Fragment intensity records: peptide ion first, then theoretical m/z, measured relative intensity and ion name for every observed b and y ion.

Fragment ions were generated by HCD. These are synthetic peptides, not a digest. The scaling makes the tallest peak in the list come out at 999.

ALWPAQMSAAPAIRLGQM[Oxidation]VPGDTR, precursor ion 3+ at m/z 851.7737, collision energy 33
175.119 ... 47 "y1"
185.128 ... 62 "b2"
276.167 ... 999 "y2"
371.208 ... 61 "b3"
448.215 ... 9 "y4"
468.261 ... 38 "b4"
539.298 ... 8 "b5"
545.268 ... 74 "y5"
545.271 ... 74 "y10^2+"
623.322 ... 9 "y11^2+"
644.336 ... 18 "y6"
667.356 ... 17 "b6"
679.864 ... 7 "y12^2+"
715.383 ... 11 "y13^2+"
763.909 ... 261 "y14^2+"
798.397 ... 11 "b7"
799.428 ... 161 "y15^2+"
834.946 ... 172 "y16^2+"
878.462 ... 403 "y17^2+"
943.982 ... 283 "y18^2+"
1008.012 ... 134 "y19^2+"
1043.530 ... 144 "y20^2+"
1092.057 ... 439 "y21^2+"
1185.096 ... 15 "y22^2+"
1909.978 ... 11 "b18"

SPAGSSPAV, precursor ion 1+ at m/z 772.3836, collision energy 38
185.092 ... 571 "b2"
189.123 ... 114 "y2"
256.129 ... 629 "b3"
286.176 ... 999 "y3"
313.151 ... 485 "b4"
373.208 ... 160 "y4"
400.183 ... 211 "b5"

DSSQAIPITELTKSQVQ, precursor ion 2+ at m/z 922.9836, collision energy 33
147.076 ... 172 "y1"
203.066 ... 128 "b2"
246.145 ... 129 "y2"
290.098 ... 19 "b3"
418.157 ... 202 "b4"
489.194 ... 999 "b5"
589.330 ... 156 "y5"
602.278 ... 104 "b6"
622.348 ... 23 "y11^2+"
678.890 ... 9 "y12^2+"
690.378 ... 105 "y6"
699.331 ... 13 "b7"
803.462 ... 50 "y7"
932.505 ... 24 "y8"
1033.552 ... 51 "y9"
1146.636 ... 10 "y10"
1243.689 ... 271 "y11"
1356.773 ... 9 "y12"

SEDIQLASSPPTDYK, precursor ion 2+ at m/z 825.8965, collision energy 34
147.113 ... 48 "y1"
217.082 ... 193 "b2"
310.176 ... 106 "y2"
332.109 ... 786 "b3"
425.203 ... 50 "y3"
445.193 ... 152 "b4"
573.251 ... 82 "b5"
623.304 ... 174 "y5"
686.336 ... 44 "b6"
720.356 ... 999 "y6"
807.388 ... 196 "y7"
894.420 ... 245 "y8"
965.457 ... 382 "y9"
1078.542 ... 200 "y10"
1206.600 ... 74 "y11"

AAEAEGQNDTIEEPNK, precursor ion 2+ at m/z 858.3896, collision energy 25
143.081 ... 245 "b2"
147.113 ... 40 "y1"
261.156 ... 52 "y2"
272.124 ... 455 "b3"
343.161 ... 300 "b4"
358.208 ... 999 "y3"
472.204 ... 231 "b5"
487.251 ... 302 "y4"
529.225 ... 56 "b6"
594.281 ... 11 "y10^2+"
616.294 ... 322 "y5"
622.791 ... 30 "y11^2+"
657.284 ... 101 "b7"
687.313 ... 61 "y12^2+"
722.831 ... 148 "y13^2+"
729.378 ... 125 "y6"
771.327 ... 45 "b8"
787.352 ... 109 "y14^2+"
822.871 ... 15 "y15^2+"
830.425 ... 128 "y7"
886.354 ... 49 "b9"
945.452 ... 162 "y8"
987.401 ... 45 "b10"
1059.495 ... 330 "y9"
1100.485 ... 61 "b11"
1187.554 ... 107 "y10"
1229.528 ... 65 "b12"
1244.575 ... 672 "y11"
1358.571 ... 128 "b13"
1373.618 ... 305 "y12"
1444.655 ... 133 "y13"
1573.698 ... 19 "y14"

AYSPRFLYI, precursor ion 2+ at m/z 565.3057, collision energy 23
132.102 ... 416 "y1"
235.108 ... 377 "b2"
295.165 ... 343 "y2"
322.140 ... 115 "b3"
404.739 ... 91 "y6^2+"
418.227 ... 89 "b7^2+"
499.758 ... 101 "b8^2+"
808.472 ... 375 "y6"
835.446 ... 552 "b7"
895.504 ... 999 "y7"
998.509 ... 575 "b8"